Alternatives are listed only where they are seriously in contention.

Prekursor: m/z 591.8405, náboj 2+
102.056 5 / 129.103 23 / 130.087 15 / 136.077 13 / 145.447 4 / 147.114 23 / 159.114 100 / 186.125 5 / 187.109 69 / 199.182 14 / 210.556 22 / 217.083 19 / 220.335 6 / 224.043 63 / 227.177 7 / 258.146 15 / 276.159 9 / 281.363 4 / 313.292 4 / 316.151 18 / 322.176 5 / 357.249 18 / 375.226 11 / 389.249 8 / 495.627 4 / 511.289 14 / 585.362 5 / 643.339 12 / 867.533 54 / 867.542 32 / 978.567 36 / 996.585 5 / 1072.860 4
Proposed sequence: SVEPGKVEPLK
P(correct): 99%
Modifications: none
Formula: C53H91N13O17
Mass error: +0.7 ppm
Backbone bonds with an ion: 5 of 10
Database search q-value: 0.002
From protein: Aconitate hydratase A (citB, P09339)
Organism: Bacillus subtilis
Order not fixed by the main ion series: S1-V2, P4-K6, V7-E8, P9-L10
Annotated peaks:
imm. E 102.056
y1-H2O 129.103
y1-NH3 130.087
y1 147.114
a2 159.114
internal GK 186.125
b2 187.109
b3 316.151
y3 357.249
internal PGKVE 511.289
y5 585.362
y8 867.533
y9-H2O 978.567
y9 996.585

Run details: Sample species: Bacillus subtilis subsp. subtilis str. 168. Sample details: strain: 168. Enzyme used for proteolysis: trypsin. The instrument in this experiment was Q Exactive.